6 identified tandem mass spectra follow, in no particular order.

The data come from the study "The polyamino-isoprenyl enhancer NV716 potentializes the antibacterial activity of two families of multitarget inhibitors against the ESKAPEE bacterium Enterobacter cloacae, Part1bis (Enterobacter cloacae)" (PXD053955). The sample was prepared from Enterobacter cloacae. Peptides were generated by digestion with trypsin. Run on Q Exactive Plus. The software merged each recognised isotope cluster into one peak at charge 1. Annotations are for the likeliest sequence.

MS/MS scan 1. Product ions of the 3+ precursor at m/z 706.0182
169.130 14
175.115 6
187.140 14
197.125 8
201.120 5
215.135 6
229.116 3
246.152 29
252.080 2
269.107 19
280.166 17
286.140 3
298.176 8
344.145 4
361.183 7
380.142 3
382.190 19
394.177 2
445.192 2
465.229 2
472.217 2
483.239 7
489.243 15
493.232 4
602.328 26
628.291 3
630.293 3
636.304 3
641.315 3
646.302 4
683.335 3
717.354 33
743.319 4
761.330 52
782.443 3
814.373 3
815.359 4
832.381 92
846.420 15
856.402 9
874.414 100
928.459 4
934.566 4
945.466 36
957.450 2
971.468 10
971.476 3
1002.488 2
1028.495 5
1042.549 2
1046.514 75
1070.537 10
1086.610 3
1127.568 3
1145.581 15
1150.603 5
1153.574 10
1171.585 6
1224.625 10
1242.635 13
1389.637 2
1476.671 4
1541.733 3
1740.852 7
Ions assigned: 361.183: y(3); 489.243: y(4); 602.328: y(5); 717.354: y(6); 832.381: y(7); 945.466: y(8); 1046.514: y(9); 1145.581: y(10); 1242.635: y(11); 269.107: b(2); 382.190: b(3); 483.239: b(4); 646.302: b(5); 761.330: b(6); 874.414: b(7); 971.468: b(8); 1070.537: b(9); 1171.585: b(10); 472.217: y(4)-NH3; 814.373: y(7)-H2O; 815.359: y(7)-NH3; 1028.495: y(9)-H2O; 1127.568: y(10)-H2O; 1224.625: y(11)-H2O; 465.229: b(4)-H2O; 628.291: b(5)-H2O; 743.319: b(6)-H2O; 856.402: b(7)-H2O; 1153.574: b(10)-H2O; 846.420: a(7); 229.116: int. DL; 280.166: int. PVT-H2O; 298.176: int. PVT; 344.145: int. IDD; 445.192: int. TIDD; 493.232: int. ITYD; 641.315: int. PVTIDD
Putative peptide: MHITYDLPVTIDDIQDAR (prob. 0.99)

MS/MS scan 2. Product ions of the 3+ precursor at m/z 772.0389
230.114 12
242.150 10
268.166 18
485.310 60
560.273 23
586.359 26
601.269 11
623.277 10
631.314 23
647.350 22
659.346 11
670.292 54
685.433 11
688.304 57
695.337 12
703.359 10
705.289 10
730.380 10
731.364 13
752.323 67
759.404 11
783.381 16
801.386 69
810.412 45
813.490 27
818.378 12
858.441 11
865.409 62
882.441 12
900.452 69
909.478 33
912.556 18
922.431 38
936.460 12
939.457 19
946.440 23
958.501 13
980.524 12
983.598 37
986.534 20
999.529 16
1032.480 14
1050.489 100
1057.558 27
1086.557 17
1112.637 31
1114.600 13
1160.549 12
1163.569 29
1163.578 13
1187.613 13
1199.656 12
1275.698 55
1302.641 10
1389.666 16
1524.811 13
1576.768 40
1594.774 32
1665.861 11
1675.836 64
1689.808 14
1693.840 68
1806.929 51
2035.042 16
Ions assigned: 647.350: y(6); 810.412: y(7); 909.478: y(8); 980.524: y(9); 703.359: b(6); 946.440: b(8); 1160.549: b(10)
Putative peptide: NADRFVNEVDSSAVYVNASTR (prob. 0.90)

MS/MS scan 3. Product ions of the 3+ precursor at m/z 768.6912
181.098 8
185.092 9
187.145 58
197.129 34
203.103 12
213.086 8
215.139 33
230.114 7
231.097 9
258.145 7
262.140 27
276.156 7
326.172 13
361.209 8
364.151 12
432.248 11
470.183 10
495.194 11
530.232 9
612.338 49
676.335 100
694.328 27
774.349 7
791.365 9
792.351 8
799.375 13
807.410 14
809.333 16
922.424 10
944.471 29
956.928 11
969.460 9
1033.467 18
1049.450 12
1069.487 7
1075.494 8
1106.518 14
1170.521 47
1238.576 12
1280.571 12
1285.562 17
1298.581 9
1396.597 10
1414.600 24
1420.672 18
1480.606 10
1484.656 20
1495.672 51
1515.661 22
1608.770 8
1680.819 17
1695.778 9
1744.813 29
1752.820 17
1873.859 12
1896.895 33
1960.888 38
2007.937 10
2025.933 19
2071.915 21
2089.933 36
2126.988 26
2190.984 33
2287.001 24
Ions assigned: 262.140: y(2); 361.209: y(3); 432.248: y(4); 676.335: y(6); 791.365: y(7); 1033.467: y(9); 1170.521: y(10); 1298.581: y(11); 1484.656: y(12); 799.375: y(13)^2; 1744.813: y(14); 1873.859: y(15); 1960.888: y(16); 2089.933: y(17); 2190.984: y(18); 215.139: b(2); 612.338: y(6)-CH4SO; 969.460: y(9)-CH4SO; 1106.518: y(10)-CH4SO; 1280.571: y(11)-H2O; 1420.672: y(12)-CH4SO; 1680.819: y(14)-CH4SO; 1896.895: y(16)-CH4SO; 2025.933: y(17)-CH4SO; 2071.915: y(17)-H2O; 2126.988: y(18)-CH4SO; 197.129: b(2)-H2O; 326.172: b(3)-H2O; 187.145: a(2); 185.092: int. DP-CO; 203.103: int. TE-CO; 213.086: int. DP; 231.097: int. TE; 364.151: int. SEF; 495.194: int. HNQD; 530.232: int. PM[Oxidation]AVD
Putative peptide: ITESEFLWQHNQDPM[Oxidation]AVDK (prob. 0.99)

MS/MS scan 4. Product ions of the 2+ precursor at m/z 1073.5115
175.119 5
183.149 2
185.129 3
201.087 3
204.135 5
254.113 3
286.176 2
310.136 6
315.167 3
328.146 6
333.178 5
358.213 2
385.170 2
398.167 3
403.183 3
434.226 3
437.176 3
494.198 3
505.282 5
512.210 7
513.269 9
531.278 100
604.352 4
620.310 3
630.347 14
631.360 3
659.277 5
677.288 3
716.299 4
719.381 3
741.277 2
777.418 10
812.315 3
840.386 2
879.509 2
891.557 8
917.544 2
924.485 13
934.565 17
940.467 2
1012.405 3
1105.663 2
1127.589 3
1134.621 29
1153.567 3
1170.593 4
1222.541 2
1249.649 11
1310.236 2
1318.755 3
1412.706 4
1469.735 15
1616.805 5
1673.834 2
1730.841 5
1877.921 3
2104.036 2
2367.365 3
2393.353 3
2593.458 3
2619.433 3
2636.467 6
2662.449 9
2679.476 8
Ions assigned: 204.135: y(2); 333.178: y(3); 434.226: y(4); 531.278: y(5); 630.347: y(6); 777.418: y(7); 924.485: y(8); 1134.621: y(10); 1249.649: y(11); 1412.706: y(12); 1469.735: y(13); 1616.805: y(14); 1673.834: y(15); 1730.841: y(16); 201.087: b(2); 677.288: b(8); 1012.405: b(11); 1222.541: b(13); 315.167: y(3)-H2O; 513.269: y(5)-H2O; 254.113: b(3)-H2O; 398.167: b(5)-H2O; 512.210: b(7)-H2O; 659.277: b(8)-H2O; 716.299: b(9)-H2O; 358.213: int. PIF; 385.170: int. PTEG; 505.282: int. PIFF; 604.352: int. PIFFV
Putative peptide: EAAGSGGFGYDPIFFVPTEGK (prob. 0.99)

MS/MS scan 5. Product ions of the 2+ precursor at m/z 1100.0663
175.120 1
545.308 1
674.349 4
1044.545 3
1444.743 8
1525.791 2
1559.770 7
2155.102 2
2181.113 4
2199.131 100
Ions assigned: 175.120: y(1); 545.308: y(4); 674.349: y(5); 1044.545: y(8); 1444.743: y(12); 1559.770: y(13); 1525.791: b(14); 2199.131: prec
Putative peptide: LNLLADDTLADRVDEIQER (prob. 0.90)

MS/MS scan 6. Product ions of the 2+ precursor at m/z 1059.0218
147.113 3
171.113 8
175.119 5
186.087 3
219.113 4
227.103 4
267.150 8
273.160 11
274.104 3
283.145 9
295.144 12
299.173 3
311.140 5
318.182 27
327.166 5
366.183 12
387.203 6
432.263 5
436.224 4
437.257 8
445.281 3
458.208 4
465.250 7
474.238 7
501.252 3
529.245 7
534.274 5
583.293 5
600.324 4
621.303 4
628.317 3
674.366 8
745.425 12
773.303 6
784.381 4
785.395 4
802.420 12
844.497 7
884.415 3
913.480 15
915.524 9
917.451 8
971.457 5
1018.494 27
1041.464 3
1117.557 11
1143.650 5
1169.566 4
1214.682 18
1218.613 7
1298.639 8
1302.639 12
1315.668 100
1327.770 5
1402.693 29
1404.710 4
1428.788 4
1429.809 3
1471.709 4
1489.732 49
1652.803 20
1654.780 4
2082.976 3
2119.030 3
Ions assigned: 147.113: y(1); 432.263: y(3); 674.366: y(5); 802.420: y(6); 917.451: y(7); 1018.494: y(8); 1117.557: y(9); 1218.613: y(10); 1315.668: y(11); 1402.693: y(12); 1489.732: y(13); 1652.803: y(14); 171.113: b(2); 318.182: b(3); 465.250: b(4); 628.317: b(5); 785.395: y(6)-NH3; 1298.639: y(11)-NH3; 1471.709: y(13)-H2O; 784.381: b(7)-H2O; 437.257: a(4); 600.324: a(5); 219.113: int. AF; 267.150: int. FF-CO; 283.145: int. FY-CO; 295.144: int. FF; 311.140: int. FY; 366.183: int. AFF; 458.208: int. FFY; 529.245: int. AFFY
Putative peptide: VAFFYSSPTVTDQNQWVK (prob. 0.99)